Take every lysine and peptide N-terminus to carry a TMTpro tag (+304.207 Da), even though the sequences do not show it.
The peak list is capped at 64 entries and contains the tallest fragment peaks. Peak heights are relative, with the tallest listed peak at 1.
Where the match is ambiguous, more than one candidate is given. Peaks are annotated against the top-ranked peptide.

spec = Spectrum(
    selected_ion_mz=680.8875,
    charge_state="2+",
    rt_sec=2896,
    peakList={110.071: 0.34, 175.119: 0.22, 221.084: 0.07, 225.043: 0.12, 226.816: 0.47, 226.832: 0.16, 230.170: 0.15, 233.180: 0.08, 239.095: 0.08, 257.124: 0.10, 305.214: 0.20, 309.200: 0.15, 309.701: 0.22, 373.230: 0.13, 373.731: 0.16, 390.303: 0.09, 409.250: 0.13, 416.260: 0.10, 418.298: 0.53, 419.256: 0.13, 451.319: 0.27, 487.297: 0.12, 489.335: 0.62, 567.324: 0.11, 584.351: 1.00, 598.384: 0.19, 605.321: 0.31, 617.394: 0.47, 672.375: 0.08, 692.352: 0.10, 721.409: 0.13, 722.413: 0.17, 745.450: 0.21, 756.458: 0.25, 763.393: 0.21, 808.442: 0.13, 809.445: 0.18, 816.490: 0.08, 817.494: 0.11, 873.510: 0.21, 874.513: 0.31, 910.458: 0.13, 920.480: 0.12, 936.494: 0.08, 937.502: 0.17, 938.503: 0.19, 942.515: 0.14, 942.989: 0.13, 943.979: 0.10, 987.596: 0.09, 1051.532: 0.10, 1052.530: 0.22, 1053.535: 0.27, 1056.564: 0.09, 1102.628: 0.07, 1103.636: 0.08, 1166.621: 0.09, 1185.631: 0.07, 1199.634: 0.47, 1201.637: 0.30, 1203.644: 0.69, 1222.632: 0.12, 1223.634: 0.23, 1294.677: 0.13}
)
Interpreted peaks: y_1 +K 451.319, y_2 +F 598.384, y_4 +SA 756.458, y_6 +AD 942.515, b_1 +N 419.256, b_3 +AD 605.321, b_4 +S 692.352, b_5 +A 763.393, b_6 +F 910.458, precursor-NH3++ 672.375, tag ion 305.214
Call: NADSAFK (good)
Modifications: only the fixed ones; Chemical formula: C48[13C]14H99N11[15N]4O18; Monoisotopic mass: 1359.7644 Da; Error: -2.9 ppm; Explained intensity: 15%; Backbone bonds with an ion: 5 of 6; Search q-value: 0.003; Taxon: Bdellovibrio bacteriovorus; Precursor neutral mass: 1359.760 Da
Probably mixed in: LAQQAGIDQSHPALQR [z=3] - y_1 175.119, y_3 416.260, y_4 487.297, b_2 489.335, y_5 584.351, b_3 617.394, y_6 721.409, b_4 745.450, y_7 808.442, b_5 816.490, b_6 873.510, y_8 936.494, y_9 1051.532

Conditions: The sample was sourced from Bdellovibrio bacteriovorus HD100. Protease: trypsin. MS used: Orbitrap Fusion Lumos.